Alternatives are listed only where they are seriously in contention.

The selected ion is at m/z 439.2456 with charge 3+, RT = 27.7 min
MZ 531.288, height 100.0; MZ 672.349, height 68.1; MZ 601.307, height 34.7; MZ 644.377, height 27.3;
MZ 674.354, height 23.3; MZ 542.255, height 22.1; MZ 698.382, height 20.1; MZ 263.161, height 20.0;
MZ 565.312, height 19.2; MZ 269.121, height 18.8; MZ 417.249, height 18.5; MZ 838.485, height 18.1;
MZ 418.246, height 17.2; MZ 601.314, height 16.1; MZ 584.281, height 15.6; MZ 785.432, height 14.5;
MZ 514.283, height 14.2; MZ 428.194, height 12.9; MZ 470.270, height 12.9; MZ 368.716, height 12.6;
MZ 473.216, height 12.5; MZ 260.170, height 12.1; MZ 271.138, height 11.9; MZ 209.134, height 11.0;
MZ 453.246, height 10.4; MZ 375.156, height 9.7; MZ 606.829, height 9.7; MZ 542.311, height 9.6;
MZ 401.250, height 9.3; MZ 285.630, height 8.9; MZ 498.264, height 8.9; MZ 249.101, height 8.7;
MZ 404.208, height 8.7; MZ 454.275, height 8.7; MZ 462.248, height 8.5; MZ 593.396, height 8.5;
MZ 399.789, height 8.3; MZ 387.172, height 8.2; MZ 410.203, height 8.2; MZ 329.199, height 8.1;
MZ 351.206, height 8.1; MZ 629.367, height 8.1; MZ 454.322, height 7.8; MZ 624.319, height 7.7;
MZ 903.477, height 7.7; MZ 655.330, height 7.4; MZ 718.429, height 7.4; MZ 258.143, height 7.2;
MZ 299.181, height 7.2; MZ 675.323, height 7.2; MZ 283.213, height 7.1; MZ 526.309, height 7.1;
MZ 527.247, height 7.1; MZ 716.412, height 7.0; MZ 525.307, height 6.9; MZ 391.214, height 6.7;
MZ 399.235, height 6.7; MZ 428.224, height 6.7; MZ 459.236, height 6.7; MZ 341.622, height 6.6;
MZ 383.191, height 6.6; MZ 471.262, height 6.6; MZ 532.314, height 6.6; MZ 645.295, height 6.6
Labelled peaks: 531.288 = y4; 672.349 = b7; 644.377 = y5; 698.382 = y6-NH3; 417.249 = y3; 601.314 = b6; 584.281 = b6-NH3; 785.432 = b8; 470.270 = b5; 453.246 = b5-NH3; 498.264 = b10-NH3^2+; 903.477 = y8; 655.330 = b7-NH3; 399.235 = y3-H2O
First choice: AGVK[Carbamidomethyl]GMALNLER
Probability: 0.65
Next best: [Carbamidomethyl]-AGVKGMALNLER, probability 0.10; none of these, probability 0.25
Precursor neutral mass: 1314.715 Da

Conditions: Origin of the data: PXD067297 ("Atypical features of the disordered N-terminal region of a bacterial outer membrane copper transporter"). The sample under study is from Caulobacter vibrioides NA1000. Experimental condition: strain: NA1000; medium: PYE. Digestion was done with trypsin. MS instrument: timsTOF Pro.